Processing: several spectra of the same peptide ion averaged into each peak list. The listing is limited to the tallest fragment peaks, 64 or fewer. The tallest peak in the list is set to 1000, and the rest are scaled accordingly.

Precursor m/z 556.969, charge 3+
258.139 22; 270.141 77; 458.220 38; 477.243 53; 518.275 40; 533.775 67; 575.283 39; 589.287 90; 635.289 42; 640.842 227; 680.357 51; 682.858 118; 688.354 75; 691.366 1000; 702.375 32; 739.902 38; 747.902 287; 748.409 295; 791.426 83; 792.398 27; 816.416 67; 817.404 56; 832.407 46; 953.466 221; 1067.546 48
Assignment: SSITTLLHNLNQAEK (prob. 99%)
Theoretical neutral mass: 1667.8842 Da; Intensity explained: 88%; Bond coverage: 9 of 14; Residues whose order the peaks leave open: T5-L6, N11-K15
Interpreted peaks:
258.139 22 [y2-H2O]; 270.141 77 [b3-H2O]; 458.220 38 [y4-NH3]; 477.243 53 [y8++]; 518.275 40 [?]; 533.775 67 [y9++]; 575.283 39 [?]; 589.287 90 [y5]; 635.289 42 [?]; 640.842 227 [y11++]; 680.357 51 [?]; 682.858 118 [y12-NH3++]; 688.354 75 [b13-H2O++]; 691.366 1000 [y12++]; 702.375 32 [y6]; 739.902 38 [?]; 747.902 287 [y13++]; 748.409 295 [y13++ isotope]; 791.426 83 [y14++]; 792.398 27 [?]; 816.416 67 [y7]; 817.404 56 [?]; 832.407 46 [?]; 953.466 221 [y8]; 1067.546 48 [?]

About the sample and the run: Source organism: Zea mays. Ions fragmented via CID.